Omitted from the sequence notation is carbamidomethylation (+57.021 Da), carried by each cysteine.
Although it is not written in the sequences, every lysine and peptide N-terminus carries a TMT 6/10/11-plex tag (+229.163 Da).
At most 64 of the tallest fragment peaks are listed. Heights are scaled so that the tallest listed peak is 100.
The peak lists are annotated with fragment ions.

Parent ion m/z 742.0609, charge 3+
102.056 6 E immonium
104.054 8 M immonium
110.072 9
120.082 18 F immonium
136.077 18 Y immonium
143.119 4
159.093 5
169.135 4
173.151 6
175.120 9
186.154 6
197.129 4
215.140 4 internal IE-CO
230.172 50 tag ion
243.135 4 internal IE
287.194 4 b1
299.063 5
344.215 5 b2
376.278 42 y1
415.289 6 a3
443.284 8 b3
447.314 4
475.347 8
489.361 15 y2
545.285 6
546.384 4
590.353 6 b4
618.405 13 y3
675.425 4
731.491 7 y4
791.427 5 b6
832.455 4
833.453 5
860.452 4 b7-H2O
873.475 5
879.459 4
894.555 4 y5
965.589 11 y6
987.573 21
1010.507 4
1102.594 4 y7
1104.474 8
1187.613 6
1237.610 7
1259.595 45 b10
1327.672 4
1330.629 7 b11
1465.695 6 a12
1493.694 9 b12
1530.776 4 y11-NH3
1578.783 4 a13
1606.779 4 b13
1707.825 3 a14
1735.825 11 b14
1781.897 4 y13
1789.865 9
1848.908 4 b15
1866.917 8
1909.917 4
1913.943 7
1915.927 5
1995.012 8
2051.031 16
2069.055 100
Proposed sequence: GGVFSNSMIDAYIELK + a sodium ion in place of a proton (+21.982 Da) (site open) (confidence 90%)
Source protein: Glutamine synthetase (glnA1, Q0K990); Measured neutral mass: 2223.161 Da

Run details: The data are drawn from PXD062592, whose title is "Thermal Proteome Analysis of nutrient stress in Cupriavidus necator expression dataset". The sample under study is from Cupriavidus necator H16. Experimental condition: strain: H16; material: cells. Protein digestion was performed with trypsin. Tandem mass spectra were obtained on Q Exactive. Processing: isotope clusters collapsed and converted to charge 1; other peaks left as measured.